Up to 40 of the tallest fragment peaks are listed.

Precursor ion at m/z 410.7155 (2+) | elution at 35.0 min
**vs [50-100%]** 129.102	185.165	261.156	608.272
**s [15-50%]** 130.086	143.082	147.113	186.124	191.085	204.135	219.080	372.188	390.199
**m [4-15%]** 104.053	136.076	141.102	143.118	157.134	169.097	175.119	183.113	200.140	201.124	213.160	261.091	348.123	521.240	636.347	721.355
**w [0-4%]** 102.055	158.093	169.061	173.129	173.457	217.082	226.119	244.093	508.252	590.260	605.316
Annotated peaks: 102.055: imm E; 104.053: imm M; 129.102: y1-H2O; 130.086: y1-NH3; 147.113: y1; 173.129: IS-CO internal; 183.113: IS-H2O internal; 185.165: a2; 186.124: y2-H2O; 191.085: SM-CO internal; 201.124: IS internal; 204.135: y2; 213.160: b2; 219.080: SM internal; 244.093: EGG internal; 261.091: ME internal; 261.156: y3; 348.123: SME internal; 372.188: y4-H2O; 390.199: y4; 521.240: y5; 590.260: y6-H2O; 608.272: y6; 721.355: y7
ID: VISMEGGK, probability 0.99
Error: +0.5 ppm; Matched intensity: 87%; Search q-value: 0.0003; Measured neutral mass: 819.416 Da; Order taken from the database: none

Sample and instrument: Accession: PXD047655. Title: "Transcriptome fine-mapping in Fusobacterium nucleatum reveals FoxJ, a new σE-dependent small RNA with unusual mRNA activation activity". The sample was taken from Fusobacterium nucleatum subsp. nucleatum ATCC 23726. Sample conditions: strain: ATCC 23726; material: cells; genome: NZ_CP028109.1. The protein sample was treated with trypsin for digestion. Tandem mass spectra were obtained on Orbitrap Fusion by means of HCD fragmentation.